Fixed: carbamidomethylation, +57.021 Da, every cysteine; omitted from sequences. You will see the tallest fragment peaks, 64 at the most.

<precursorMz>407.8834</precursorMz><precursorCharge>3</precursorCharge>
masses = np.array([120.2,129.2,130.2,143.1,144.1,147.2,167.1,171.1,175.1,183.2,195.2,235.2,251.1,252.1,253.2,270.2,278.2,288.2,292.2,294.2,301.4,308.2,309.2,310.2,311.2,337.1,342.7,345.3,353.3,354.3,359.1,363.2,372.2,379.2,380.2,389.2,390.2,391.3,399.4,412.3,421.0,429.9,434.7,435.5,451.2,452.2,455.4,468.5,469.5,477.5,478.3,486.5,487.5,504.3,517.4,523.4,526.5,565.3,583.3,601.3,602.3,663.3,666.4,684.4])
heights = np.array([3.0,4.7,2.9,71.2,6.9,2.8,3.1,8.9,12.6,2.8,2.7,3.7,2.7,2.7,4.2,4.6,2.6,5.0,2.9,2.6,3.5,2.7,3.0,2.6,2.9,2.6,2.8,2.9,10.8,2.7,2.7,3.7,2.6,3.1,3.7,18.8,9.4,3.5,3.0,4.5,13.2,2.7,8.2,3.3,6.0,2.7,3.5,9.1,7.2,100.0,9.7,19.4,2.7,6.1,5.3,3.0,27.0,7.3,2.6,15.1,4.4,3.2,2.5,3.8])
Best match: GILRT[Phospho]PDTIR 99%
Modifications: phosphorylation on T5; Formula: C49H89N16O18P; Calculated monoisotopic mass: 1220.6278 Da; Error: +0.4 ppm; Matched intensity: 56%; Bonds covered: 6 of 9; Protein match: Clathrin heavy chain 1 (CLTC, Q00610); Protein's organism: Homo sapiens; Order taken from the database: G1-I2, L3-T5
Assignments:
143.1	a2
171.1	b2
175.1	y1
288.2	y2
389.2	y3
421.0	y7-H3PO4 2+
477.5	y8-H3PO4 2+
504.3	y4
523.4	b5-H3PO4
526.5	y8 2+
601.3	y5
602.3	y5 isotope
684.4	y6-H3PO4

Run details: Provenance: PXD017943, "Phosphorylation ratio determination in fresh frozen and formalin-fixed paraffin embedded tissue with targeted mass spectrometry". Source organism: Homo sapiens. Conditions of this sample: material: formalin-fixed paraffin-embedded brain tissue; clinical group: normal brain. Measurements were performed with Orbitrap Fusion Lumos as the instrument. Low-resolution MS/MS; allow 0.5 m/z on fragment masses.